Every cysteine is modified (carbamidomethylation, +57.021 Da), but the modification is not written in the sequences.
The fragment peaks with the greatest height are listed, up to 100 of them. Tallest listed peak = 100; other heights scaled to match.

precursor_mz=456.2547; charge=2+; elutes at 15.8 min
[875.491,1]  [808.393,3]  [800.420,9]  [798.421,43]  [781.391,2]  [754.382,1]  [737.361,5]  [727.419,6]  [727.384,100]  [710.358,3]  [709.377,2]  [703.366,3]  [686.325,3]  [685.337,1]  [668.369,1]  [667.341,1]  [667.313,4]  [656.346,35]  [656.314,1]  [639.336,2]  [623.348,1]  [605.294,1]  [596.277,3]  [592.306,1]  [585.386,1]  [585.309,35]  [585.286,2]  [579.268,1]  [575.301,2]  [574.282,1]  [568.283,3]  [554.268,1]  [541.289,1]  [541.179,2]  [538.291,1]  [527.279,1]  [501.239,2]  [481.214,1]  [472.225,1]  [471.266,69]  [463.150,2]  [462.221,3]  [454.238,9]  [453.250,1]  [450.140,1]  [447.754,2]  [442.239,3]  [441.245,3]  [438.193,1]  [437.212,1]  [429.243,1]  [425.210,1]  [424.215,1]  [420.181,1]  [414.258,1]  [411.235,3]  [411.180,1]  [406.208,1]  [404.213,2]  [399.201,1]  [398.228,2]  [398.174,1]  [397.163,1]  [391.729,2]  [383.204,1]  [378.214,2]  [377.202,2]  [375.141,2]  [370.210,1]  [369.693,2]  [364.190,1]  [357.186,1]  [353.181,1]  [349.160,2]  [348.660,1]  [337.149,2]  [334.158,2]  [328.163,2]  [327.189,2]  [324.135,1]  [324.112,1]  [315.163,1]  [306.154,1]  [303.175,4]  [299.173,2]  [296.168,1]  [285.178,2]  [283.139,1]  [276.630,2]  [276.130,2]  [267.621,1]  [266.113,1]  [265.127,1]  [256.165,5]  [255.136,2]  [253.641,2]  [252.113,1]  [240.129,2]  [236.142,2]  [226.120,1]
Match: LAAANPAQR - 99%
Elemental formula: C38H66N14O12 | Monoisotopic mass: 910.4985 Da | Intensity explained: 68% | Backbone bonds with an ion: 6 of 8 | Protein: N-succinylarginine dihydrolase 2 (astB2, Q9A7W1) | Position in protein: 379-387 | Species: Caulobacter vibrioides | Observed mass: 910.495 Da | Termini: one end was not made by the enzyme | Stretches of unproven order: P6-A7, Q8-R9
Ion assignments: 256.165 = b3+ | 283.139 = internal ANP | 303.175 = y2+ | 328.163 = internal AAAN | 357.186 = y3-NH3+ | 424.215 = b5-NH3+ | 441.245 = b5+ | 454.238 = y4-NH3+ | 471.266 = y4+ | 568.283 = y5-NH3+ | 585.309 = y5+ | 592.306 = b7-NH3+ | 656.346 = y6+ | 710.358 = y7-NH3+ | 727.384 = y7+ | 781.391 = y8-NH3+ | 798.421 = y8+

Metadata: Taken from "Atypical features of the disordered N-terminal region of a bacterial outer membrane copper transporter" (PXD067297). Material from Caulobacter vibrioides NA1000 was analysed. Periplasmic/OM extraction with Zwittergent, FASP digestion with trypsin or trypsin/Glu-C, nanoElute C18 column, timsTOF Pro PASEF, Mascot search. Sample details: strain: NA1000; medium: PYE. Peptides were generated by digestion with trypsin. Tandem mass spectra were obtained on timsTOF Pro.